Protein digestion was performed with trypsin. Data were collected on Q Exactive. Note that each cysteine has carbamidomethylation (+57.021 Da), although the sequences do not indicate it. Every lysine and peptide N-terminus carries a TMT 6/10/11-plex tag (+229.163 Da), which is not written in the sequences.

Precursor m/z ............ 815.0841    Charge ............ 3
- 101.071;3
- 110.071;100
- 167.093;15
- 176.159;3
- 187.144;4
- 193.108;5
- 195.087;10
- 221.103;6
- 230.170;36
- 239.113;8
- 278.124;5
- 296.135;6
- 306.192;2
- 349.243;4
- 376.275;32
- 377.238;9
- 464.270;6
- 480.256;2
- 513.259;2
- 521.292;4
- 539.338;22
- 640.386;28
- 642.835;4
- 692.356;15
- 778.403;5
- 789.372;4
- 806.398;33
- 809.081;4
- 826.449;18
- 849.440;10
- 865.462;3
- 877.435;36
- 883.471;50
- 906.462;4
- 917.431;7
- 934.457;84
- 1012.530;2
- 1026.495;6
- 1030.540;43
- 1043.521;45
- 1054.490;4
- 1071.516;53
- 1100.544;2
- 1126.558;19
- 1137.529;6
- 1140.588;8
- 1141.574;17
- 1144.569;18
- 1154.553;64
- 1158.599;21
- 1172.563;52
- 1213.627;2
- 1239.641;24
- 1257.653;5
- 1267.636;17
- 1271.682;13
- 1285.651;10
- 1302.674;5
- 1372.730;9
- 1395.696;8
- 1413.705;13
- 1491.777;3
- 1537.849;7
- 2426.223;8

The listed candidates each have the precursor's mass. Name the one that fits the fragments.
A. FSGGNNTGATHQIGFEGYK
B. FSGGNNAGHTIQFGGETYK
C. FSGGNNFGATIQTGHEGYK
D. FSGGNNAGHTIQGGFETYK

The answer is B, FSGGNNAGHTIQFGGETYK.

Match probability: 99%
Peaks accounted for: immonium H = 110.071, b(8) = 934.457, b(10)-H2O = 1154.553, b(9) = 1071.516, b(10) = 1172.563, y(6) = 883.471, a(9) = 1043.521, y(7) = 1030.540, b(7) = 877.435, tag ion = 230.170, b(6) = 806.398, y(1) = 376.275, y(3) = 640.386, y(2) = 539.338, y(8) = 1158.599, a(10) = 1144.569, y(5) = 826.449, y(8)-NH3 = 1141.574, b(11)-H2O = 1267.636, int GH-CO = 167.093, b(5) = 692.356, b(12) = 1413.705, y(9) = 1271.682, b(11) = 1285.651, a(7) = 849.440, int GH = 195.087, b(1) = 377.238, y(10) = 1372.730, int HT = 239.113, b(12)-H2O = 1395.696, y(8)-H2O = 1140.588, b(8)-NH3 = 917.431, b(2) = 464.270, int HT-H2O = 221.103, int GHT = 296.135, int GHT-H2O = 278.124, a(6) = 778.403, a(11) = 1257.653, b(3) = 521.292, a(1) = 349.243, b(9)-NH3 = 1054.490, prec-H2O+++ = 809.081, b(6)-NH3 = 789.372, a(8) = 906.462, y(6)-H2O = 865.462, y(11)-H2O = 1491.777, immonium Q = 101.071, y(7)-H2O = 1012.530, int HTIQ = 480.256